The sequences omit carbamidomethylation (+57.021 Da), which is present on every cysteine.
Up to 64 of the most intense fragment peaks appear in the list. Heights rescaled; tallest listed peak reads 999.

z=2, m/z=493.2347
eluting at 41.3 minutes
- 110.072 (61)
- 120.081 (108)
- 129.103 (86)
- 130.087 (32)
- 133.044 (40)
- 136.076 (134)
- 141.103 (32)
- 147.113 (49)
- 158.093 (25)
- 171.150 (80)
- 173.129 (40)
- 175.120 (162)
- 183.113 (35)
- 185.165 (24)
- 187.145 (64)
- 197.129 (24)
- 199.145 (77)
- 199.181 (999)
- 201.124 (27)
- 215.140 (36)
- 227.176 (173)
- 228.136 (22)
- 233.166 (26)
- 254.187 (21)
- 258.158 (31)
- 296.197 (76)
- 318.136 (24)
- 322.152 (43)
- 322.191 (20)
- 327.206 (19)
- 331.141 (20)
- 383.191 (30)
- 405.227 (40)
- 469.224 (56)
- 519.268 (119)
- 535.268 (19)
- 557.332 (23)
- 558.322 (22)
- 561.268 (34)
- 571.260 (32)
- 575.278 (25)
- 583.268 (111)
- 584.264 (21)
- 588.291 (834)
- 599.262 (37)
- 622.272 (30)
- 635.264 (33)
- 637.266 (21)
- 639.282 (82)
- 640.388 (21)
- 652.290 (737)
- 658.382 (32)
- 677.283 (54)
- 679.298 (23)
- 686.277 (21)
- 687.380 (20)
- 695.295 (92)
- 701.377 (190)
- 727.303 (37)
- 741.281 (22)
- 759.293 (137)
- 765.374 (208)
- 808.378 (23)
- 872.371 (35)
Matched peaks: y1 175.120; y4 599.262; y5 759.293; y6 872.371; b2 227.176; y1-NH3 158.093; a2 199.181; imm(F) 120.081; imm(C(cam)) 133.044
Top candidate: LLCNFM[Dioxidation]R (confidence 0.65); alternatively something unlisted (confidence 0.35)

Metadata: Species sampled: Homo sapiens. Peptides were produced with trypsin as the protease. Instrument: Q Exactive; fragmentation: HCD.